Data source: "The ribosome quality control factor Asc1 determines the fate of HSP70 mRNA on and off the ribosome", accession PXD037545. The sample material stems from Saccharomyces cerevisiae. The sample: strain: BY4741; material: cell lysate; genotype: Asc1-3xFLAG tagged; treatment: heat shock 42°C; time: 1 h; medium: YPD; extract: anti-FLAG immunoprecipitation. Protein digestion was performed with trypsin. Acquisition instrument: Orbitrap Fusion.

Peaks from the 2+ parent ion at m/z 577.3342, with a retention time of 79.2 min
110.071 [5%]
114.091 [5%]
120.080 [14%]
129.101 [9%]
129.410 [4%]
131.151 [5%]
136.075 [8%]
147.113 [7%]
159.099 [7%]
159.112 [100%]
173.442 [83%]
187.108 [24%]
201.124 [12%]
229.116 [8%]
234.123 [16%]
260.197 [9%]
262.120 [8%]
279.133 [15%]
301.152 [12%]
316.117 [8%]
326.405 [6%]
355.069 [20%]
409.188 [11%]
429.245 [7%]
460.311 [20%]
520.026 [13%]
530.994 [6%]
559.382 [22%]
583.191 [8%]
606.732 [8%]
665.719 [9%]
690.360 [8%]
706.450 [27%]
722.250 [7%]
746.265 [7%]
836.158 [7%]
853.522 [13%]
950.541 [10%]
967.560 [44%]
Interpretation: SVNFFVSLLK (very high, 99%)
Mods: none | Formula: C56H88N12O14 | Calculated monoisotopic mass: 1152.6543 Da | Share of listed intensity explained: 58% | Taxon: Saccharomyces cerevisiae | Measured neutral mass: 1152.654 Da | Termini: one end was not made by the enzyme
Marked peaks: 159.112 [a2] | 967.560 [y8] | 706.450 [y6] | 187.108 [b2] | 559.382 [y5] | 460.311 [y4] | 234.123 [internal NF-CO] | 120.080 [imm. F] | 853.522 [y7] | 201.124 [internal SL] | 301.152 [b3] | 409.188 [internal NFF] | 950.541 [y8-NH3] | 260.197 [y2] | 129.101 [y1-H2O] | 262.120 [internal NF] | 147.113 [y1]